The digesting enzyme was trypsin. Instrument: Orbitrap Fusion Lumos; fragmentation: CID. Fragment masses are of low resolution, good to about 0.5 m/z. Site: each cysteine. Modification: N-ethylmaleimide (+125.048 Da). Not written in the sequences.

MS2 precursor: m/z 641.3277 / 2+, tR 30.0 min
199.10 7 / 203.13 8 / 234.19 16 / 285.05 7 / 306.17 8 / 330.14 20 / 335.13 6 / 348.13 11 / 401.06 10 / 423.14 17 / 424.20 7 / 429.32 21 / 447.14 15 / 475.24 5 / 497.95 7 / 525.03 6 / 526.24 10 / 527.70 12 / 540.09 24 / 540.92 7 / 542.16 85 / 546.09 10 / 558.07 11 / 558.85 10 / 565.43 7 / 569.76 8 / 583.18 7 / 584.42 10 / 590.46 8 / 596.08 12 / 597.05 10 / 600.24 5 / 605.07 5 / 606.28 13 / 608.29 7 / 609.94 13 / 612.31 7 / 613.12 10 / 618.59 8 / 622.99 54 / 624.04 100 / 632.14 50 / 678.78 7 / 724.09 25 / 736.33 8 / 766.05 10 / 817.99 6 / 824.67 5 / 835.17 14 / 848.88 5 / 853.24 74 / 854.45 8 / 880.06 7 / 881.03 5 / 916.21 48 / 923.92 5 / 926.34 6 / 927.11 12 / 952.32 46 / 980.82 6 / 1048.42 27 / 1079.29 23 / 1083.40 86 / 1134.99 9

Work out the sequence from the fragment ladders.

The precursor at m/z 641.3277, charge 2+, has a neutral mass of 1280.641 Da.

y series from the C-terminal end, starting value H2O + H+ (19.018):
y2 234.19: +215.17 = possibly K/Q + S, or N + T
y4 447.14: +212.95 = possibly G + R, or N + V
y5 609.94: +162.80 = Y
y6 724.09: +114.15 = N
y7 853.24: +129.15 = E
y8 952.32: +99.08 = V
y9 1083.40: +131.08 = M
Subtract the last y ion from the whole peptide (MH+): 198.25 = possibly P + T, or V + V

Starting from a proton (1.007), the b series reads from the N-terminus:
b2 199.10: +198.09 = possibly P + T, or V + V
b3 330.14: +131.04 = M
b4 429.32: +99.18 = V
b5 558.07: +128.75 = E
b? 1048.42: +490.35 = an unassigned stretch
Subtract the last b ion from the whole peptide (MH+, less water): 215.22 = possibly K/Q + S, or N + T

From these steps alone: (198.09 Da)MVENY(212.95 Da)(215.17 Da).

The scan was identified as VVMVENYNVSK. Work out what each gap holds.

VV weighs 198.137, for the gap of 198.09.
NV weighs 213.111, for the gap of 212.95.
SK weighs 215.127, for the gap of 215.17.
The whole peptide comes to 1280.643 Da, against 1280.641 measured.

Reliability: very strong
Assigned peaks:
1083.40: y9
542.16: y9^2
853.24: y7
632.14: parent-H2O^2
952.32: y8
1048.42: b9
724.09: y6
540.09: b5-H2O
429.32: b4
330.14: b3
234.19: y2
447.14: y4
835.17: b7 or y7-H2O
609.94: y5
558.07: b5
401.06: a4
199.10: b2
540.92: b5-H2O isotope